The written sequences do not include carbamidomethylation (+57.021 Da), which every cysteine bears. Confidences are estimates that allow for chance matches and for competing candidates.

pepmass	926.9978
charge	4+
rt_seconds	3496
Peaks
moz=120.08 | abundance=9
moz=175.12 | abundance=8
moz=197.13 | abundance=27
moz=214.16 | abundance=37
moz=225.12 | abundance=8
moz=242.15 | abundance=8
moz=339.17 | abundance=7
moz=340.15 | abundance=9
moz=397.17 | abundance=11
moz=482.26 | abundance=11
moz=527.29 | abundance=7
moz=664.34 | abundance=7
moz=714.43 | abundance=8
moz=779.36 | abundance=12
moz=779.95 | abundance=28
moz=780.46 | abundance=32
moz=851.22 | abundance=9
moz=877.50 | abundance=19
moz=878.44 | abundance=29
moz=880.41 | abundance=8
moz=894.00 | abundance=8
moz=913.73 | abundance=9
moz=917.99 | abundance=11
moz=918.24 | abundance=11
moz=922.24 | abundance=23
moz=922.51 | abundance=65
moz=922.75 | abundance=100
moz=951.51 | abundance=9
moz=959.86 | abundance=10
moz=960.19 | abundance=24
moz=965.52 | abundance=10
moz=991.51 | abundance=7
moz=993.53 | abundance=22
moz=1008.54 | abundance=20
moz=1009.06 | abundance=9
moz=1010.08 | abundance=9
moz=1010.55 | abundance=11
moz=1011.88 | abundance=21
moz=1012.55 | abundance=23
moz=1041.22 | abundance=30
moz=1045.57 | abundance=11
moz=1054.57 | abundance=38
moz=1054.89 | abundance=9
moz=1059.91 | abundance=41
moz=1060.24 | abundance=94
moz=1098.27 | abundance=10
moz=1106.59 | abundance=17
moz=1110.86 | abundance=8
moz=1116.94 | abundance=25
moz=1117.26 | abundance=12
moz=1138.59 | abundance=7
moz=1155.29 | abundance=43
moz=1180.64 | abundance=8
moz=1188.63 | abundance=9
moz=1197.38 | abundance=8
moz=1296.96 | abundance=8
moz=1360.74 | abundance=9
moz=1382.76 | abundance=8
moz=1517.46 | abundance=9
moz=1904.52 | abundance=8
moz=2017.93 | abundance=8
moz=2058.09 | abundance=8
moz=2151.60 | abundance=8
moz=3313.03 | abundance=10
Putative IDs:
#1 QIDGIGSGVNFQLNNQHKFNILILYSTTRKER picked at isotope +1: 0.35
#2 QIDGIGSGVNFQLNN(deam)QHKFNILILYSTTRKER: 0.05
#3 QIDGIGSGVNFQLN(deam)NQHKFNILILYSTTRKER: 0.05
Precursor neutral mass: 3703.962 Da (M+1 peak)
Matched peaks (first sequence): parent-NH3++++ (922.51), y27+++ (1059.91), a2 (214.16), parent-H2O++++ (922.24), y25+++ (1011.88), y7 (877.50), b4-NH3 (397.17), y23+++ (959.86), y16++ (1010.08), b3-NH3 (340.15), immonium F (120.08), b2 (242.15), y1 (175.12), b2-NH3 (225.12), b5 (527.29), b3-H2O (339.17)

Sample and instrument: Taxonomy: Homo sapiens. Protease: trypsin. The fragments were produced by HCD.